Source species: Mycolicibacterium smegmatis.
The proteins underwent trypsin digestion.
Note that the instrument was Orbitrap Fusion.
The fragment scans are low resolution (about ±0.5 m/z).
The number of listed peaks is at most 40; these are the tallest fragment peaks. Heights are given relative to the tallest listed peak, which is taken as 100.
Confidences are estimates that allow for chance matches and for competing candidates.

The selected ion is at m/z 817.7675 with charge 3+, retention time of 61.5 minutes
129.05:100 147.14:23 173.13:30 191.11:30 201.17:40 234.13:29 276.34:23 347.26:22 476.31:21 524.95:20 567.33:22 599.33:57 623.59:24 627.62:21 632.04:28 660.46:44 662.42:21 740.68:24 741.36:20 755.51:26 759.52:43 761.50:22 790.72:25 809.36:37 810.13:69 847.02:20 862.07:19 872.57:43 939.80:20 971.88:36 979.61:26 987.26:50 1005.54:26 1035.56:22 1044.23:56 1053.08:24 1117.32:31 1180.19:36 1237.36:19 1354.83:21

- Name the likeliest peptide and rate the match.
  AFKEVEEHQGPVEVLVANAGISK (0.98)

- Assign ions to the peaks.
  147.14 -> y1 | 191.11 -> a2 | 201.17 -> b2-H2O | 234.13 -> y2 | 347.26 -> y3 or b3 | 476.31 -> b4 | 660.46 -> y7 | 741.36 -> y15++ or b13++ | 759.52 -> y8 | 790.72 -> b14++ | 810.13 -> y16++ | 847.02 -> b15++ | 872.57 -> y9 | 979.61 -> y19-H2O++ | 1044.23 -> b20-H2O++ or y20-H2O++ | 1053.08 -> y20++ or b20++ | 1117.32 -> y21++

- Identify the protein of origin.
  3-oxoacyl-[acyl-carrier-protein] reductase MabA (mabA, P71534), residues 79 to 101.

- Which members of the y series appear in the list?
  y1, y2, y7, y8, y9, y16 and y21.

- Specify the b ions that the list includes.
  b4, b14 and b15.